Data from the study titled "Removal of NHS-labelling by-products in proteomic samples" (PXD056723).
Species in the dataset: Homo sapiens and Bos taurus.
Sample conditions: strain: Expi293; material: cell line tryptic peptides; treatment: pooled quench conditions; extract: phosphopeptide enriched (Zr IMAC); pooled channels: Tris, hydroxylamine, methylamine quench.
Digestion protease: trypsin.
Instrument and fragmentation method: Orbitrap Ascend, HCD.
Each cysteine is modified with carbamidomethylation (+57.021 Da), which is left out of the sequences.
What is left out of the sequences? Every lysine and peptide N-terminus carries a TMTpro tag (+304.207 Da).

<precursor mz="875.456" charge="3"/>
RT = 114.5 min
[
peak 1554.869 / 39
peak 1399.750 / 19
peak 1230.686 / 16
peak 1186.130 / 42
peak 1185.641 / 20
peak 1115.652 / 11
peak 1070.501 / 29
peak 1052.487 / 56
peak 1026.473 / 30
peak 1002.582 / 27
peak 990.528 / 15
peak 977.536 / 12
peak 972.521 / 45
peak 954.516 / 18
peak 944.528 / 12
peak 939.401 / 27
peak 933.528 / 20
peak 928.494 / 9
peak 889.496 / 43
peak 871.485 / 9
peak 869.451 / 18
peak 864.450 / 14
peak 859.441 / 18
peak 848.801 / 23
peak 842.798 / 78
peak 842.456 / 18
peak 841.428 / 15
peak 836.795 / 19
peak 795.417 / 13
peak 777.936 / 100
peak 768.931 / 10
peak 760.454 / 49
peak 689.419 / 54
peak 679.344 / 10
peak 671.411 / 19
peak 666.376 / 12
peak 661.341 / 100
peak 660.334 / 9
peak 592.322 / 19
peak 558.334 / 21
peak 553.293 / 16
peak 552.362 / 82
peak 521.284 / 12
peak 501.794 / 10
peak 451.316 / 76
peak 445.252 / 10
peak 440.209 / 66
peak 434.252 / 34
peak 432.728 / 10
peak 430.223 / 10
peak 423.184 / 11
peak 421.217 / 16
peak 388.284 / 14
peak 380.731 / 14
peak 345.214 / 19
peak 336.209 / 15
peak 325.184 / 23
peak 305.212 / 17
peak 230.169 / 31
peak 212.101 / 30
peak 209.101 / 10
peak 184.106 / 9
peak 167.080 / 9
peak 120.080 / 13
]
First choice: ESAS[+79.9663]PTIPNLDLLEAHTK
How sure: very strong, 99%
Other contenders: none
PTMs: phosphorylation on S4; Elemental formula: C100[13C]14H189N24[15N]4O39P; Intensity explained: 75%; Taxon: Homo sapiens; Measured neutral mass: 2623.346 Da; Order not fixed by the main ion series: P5-I7, P8-L10
Interpreted peaks: 184.106: int(PN-CO); 209.101: int(AH); 212.101: int(PN); 305.212: whole tag; 325.184: int(IPN); 336.209: y3-H2O(2+); 345.214: y3(2+); 380.731: y4(2+); 434.252: b1; 440.209: int(PNLD); 445.252: y5(2+); 451.316: y1; 501.794: y6(2+); 521.284: b2; 552.362: y2; 553.293: int(PNLDL); 558.334: y7(2+); 592.322: b3; 661.341: b4-H3PO4; 666.376: int(PNLDLL); 671.411: y3-H2O; 689.419: y3; 760.454: y4; 768.931: y11-H2O(2+); 777.936: y11(2+); 842.798: parent-H3PO4(3+); 859.441: b6-H3PO4; 869.451: parent-H2O(3+); 871.485: y5-H2O; 889.496: y5; 933.528: y14(2+); 939.401: b6-H2O; 972.521: b7-H3PO4; 1002.582: y6; 1052.487: b7-H2O; 1070.501: b7; 1230.686: y8; 1554.869: y11